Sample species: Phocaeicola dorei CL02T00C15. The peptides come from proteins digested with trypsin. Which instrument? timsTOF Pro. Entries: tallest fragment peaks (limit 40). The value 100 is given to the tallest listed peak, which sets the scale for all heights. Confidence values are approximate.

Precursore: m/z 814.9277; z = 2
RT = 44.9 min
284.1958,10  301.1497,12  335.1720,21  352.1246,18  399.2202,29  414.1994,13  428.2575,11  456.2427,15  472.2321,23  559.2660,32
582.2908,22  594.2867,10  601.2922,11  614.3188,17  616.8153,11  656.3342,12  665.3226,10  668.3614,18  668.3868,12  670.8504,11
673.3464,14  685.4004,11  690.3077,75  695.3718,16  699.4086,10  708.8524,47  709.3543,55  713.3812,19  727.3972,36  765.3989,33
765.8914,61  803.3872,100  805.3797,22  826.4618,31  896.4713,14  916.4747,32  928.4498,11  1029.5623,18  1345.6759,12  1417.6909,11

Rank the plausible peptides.
VLADGGSLIIMSHMGK (high, 99%)

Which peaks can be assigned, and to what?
{"y3": 335.1720, "y4": 472.2321, "y5": 559.2660, "y6": 690.3077, "y7": 803.3872, "y8": 916.4747, "y9": 1029.5623, "y13": 1345.6759, "y13++": 673.3464, "y14++": 708.8524, "y15++": 765.3989, "b3": 284.1958, "b4": 399.2202, "b5": 456.2427, "b8": 713.3812, "b9": 826.4618, "b7-H2O": 582.2908, "b8-H2O": 695.3718, "y14++ 13C": 709.3543}

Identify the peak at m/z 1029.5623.
The m/z 1029.5623 peak is y9, meaning the last 9 residues (LIIMSHMGK), charge 1+.

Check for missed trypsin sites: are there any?
No, none.

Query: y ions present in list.
y3, y4, y5, y6, y7, y8, y9, y13, y14 and y15.

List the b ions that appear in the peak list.
b3, b4, b5, b8 and b9.